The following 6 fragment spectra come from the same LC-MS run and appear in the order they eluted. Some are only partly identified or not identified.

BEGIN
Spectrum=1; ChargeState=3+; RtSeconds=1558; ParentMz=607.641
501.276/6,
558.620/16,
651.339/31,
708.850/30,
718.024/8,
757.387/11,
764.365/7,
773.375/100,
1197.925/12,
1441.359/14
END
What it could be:
#1 FKEDVW[Oxidation]SRPGGGGGISR (20%)
#2 FKEDVWSRP[Oxidation]GGGGGISR (10%)
Precursor neutral mass: 1819.901 Da
Marked peaks (first sequence): 757.387 (y9) | 651.339 (y13^2+) | 708.850 (y14^2+) | 773.375 (y15^2+) | 558.620 (y16^3+) | 764.365 (y15-H2O^2+)

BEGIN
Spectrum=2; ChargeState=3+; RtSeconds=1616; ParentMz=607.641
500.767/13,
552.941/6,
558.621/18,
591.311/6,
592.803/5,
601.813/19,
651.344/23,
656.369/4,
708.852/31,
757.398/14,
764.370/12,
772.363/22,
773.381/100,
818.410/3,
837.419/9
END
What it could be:
#1 FKEDVW[Oxidation]SRPGGGGGISR (40%)
Precursor neutral mass: 1819.901 Da
Marked peaks: 757.398 (y9) | 500.767 (y11^2+) | 601.813 (y12^2+) | 651.344 (y13^2+) | 708.852 (y14^2+) | 773.381 (y15^2+) | 837.419 (y16^2+) | 558.621 (y16^3+) | 592.803 (y12-H2O^2+) | 764.370 (y15-H2O^2+)

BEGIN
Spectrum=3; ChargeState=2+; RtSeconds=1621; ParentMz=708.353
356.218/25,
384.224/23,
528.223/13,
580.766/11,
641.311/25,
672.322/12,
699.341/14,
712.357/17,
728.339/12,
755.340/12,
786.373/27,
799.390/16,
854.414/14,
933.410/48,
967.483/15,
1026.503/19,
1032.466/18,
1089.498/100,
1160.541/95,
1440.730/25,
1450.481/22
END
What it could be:
#1 VGVAGVM[Oxidation]SHISTGGGA (90%)
Monoisotopic mass: 1414.6875 Da | Precursor neutral mass: 1414.691 Da | Order not fixed by the main ion series: V1-V3, I10-A16
Marked peaks: 699.341 (y8) | 786.373 (y9) | 933.410 (y10) | 1032.466 (y11) | 1089.498 (y12) | 1160.541 (y13) | 580.766 (y13^2+) | 384.224 (b5) | 854.414 (b9)

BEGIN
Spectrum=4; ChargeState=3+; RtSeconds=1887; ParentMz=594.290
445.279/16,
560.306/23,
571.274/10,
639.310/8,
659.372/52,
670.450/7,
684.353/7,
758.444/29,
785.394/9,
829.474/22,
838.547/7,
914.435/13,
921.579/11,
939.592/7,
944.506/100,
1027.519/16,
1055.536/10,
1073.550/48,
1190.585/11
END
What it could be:
#1 VADAFSYLETNH[Carbamidomethyl]ATGK (35%)
Precursor neutral mass: 1779.848 Da
Marked peaks: 684.353 (y6) | 785.394 (y7) | 914.435 (y8) | 1027.519 (y9) | 1190.585 (y10) | 639.310 (y11^2+)

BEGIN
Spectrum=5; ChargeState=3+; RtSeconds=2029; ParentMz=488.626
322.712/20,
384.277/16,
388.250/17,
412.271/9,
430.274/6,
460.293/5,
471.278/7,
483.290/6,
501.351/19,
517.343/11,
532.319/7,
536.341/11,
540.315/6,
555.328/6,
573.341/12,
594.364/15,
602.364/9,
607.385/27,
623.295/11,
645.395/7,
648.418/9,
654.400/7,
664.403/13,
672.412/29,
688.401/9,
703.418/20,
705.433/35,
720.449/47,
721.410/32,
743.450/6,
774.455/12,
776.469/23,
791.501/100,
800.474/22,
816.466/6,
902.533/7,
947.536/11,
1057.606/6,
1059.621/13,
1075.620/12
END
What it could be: no peptide assigned
Precursor neutral mass: 1462.856 Da

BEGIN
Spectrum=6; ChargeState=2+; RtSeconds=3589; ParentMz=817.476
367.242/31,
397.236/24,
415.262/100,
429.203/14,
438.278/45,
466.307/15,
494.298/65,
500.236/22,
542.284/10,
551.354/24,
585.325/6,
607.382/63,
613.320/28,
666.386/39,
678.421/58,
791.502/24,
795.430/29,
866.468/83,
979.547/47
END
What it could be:
#1 [Formyl]-VLPGVIALDEAIPVTV (40%)
Precursor neutral mass: 1632.937 Da
Marked peaks: 494.298 (b5) | 607.382 (b6) | 678.421 (b7) | 791.502 (b8) | 466.307 (a5) | 551.354 (PGVIAL internal)

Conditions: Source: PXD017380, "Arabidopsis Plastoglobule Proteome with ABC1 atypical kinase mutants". Organism: Arabidopsis thaliana. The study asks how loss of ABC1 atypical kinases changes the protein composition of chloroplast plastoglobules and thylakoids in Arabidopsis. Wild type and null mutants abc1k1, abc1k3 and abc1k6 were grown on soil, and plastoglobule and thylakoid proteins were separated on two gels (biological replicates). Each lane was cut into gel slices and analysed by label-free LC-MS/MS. Experimental condition: strain: Col-0; time: 2.5 weeks growth; medium: soil, 16 hour photoperiod. Enzyme used for proteolysis: trypsin. For these measurements the instrument was Q Exactive.